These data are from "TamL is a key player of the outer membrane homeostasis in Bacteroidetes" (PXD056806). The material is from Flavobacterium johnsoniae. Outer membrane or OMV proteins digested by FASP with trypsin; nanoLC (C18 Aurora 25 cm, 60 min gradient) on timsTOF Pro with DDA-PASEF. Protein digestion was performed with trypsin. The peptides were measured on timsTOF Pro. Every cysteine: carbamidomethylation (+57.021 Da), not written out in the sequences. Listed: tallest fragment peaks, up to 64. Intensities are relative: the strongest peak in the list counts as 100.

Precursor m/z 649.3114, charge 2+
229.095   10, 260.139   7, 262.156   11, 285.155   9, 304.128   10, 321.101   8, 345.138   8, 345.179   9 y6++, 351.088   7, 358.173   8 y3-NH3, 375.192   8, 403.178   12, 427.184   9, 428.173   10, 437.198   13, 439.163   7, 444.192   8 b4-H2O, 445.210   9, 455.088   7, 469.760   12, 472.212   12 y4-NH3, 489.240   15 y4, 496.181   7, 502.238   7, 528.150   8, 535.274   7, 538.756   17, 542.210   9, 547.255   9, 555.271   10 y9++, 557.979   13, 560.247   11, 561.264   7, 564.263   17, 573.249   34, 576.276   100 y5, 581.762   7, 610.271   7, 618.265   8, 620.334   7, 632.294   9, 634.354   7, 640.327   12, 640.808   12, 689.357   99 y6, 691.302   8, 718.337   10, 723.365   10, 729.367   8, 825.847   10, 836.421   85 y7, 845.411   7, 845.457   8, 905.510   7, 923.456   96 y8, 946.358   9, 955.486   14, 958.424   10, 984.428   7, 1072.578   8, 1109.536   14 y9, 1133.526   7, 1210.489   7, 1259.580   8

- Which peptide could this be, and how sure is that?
  STWSFISNNNK
Estimated confidence: 0.99

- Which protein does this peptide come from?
  Lipocalin-like domain-containing protein (SAMN05444388_103242, A0A1M5KWN4), residues 75 to 85.

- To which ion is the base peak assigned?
  At m/z 576.276: y5, corresponding to the last 5 residues (SNNNK), charge 1+.

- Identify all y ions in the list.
  y4, y5, y6, y7, y8 and y9.